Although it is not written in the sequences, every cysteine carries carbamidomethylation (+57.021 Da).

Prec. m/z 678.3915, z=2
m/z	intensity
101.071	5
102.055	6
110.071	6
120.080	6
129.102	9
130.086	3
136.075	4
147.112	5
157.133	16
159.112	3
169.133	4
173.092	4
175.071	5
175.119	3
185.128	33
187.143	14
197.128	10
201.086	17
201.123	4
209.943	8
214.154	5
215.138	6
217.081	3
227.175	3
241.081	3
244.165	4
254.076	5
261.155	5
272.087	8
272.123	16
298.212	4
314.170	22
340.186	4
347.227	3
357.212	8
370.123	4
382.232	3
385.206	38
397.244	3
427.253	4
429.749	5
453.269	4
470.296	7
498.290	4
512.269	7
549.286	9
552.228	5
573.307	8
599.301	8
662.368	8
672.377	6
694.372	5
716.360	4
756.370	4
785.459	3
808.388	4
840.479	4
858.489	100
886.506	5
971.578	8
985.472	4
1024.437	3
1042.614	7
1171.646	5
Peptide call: LAEAIPVISDSIK
How sure: 99%
PTMs: none; Elemental formula: C61H106N14O20; Calculated monoisotopic mass: 1354.7708 Da; Backbone bonds with an ion: 8 of 12; From protein: Talin-2-like (LOC116304195, A0A6P8IU60); Position in protein: 1424-1436; Neutral mass: 1354.768 Da; Peptide ends: one end was not made by the enzyme; Stretches of unproven order: L1-A2, P6-V7, S9-D10, S11-I12
Peak assignments: 102.055 is immonium E, 129.102 is y1-H2O, 130.086 is y1-NH3, 147.112 is y1, 157.133 is a2, 169.133 is int. PV-CO, 173.092 is int. AE-CO, 185.128 is b2, 197.128 is int. PV, 201.086 is int. AE, 201.123 is int. IS, 272.123 is int. AEA, 314.170 is b3, 347.227 is y3, 357.212 is a4, 385.206 is b4, 397.244 is int. PVIS, 429.749 is y8^2, 470.296 is a5, 498.290 is b5, 512.269 is int. PVISD, 549.286 is y5, 599.301 is int. PVISDS, 662.368 is y6, 840.479 is y8-H2O, 858.489 is y8, 971.578 is y9, 1042.614 is y10, 1171.646 is y11

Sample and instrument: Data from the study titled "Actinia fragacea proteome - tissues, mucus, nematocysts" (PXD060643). Sample: Actinia fragacea. Sample conditions: extract: SDT buffer protein extract, trypsin digest. Proteins were subjected to digestion with trypsin. The peptide ions were fragmented by HCD; the mass spectrometer was Q Exactive HF.